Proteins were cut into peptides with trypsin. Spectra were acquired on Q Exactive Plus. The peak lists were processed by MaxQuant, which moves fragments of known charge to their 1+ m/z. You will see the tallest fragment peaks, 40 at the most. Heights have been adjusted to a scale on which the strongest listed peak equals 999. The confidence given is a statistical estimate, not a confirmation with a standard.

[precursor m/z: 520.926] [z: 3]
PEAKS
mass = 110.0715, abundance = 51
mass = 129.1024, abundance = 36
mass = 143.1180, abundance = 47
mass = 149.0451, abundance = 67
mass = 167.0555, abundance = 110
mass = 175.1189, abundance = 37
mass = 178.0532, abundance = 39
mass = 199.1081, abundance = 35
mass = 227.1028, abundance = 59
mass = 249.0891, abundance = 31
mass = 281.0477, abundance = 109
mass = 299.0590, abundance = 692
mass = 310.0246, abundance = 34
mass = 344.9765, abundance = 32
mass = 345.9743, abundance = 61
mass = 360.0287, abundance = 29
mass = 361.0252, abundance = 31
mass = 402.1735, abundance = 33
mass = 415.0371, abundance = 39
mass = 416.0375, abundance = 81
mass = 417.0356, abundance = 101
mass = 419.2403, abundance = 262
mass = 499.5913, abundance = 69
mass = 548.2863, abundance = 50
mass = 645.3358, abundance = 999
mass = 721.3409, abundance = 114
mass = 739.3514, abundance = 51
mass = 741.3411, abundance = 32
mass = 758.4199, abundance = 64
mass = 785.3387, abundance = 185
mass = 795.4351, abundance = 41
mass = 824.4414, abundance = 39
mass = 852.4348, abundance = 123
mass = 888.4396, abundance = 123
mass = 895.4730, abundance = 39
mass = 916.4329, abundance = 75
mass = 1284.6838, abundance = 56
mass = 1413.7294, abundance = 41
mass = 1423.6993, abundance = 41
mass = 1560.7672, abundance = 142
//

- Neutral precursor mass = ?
  1559.756 Da, where the mass equals 3 times (m/z − 1.00728).

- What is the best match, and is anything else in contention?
  M(ox)ENFKHLPEPFR
Estimated confidence: confident

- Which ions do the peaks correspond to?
  175.1189 y1, 419.2403 y3, 548.2863 y4, 645.3358 y5, 758.4199 y6, 895.4730 y7, 1284.6838 y10, 1413.7294 y11, 916.4329 b7, 739.3514 b6-CH4SO, 785.3387 b6-H2O, 852.4348 b7-CH4SO, 249.0891 a2, 888.4396 a7, 499.5913 precursor-CH4SO³⁺, 1560.7672 precursor, 199.1081 int PE-CO, 227.1028 int PE, 110.0715 Imm-H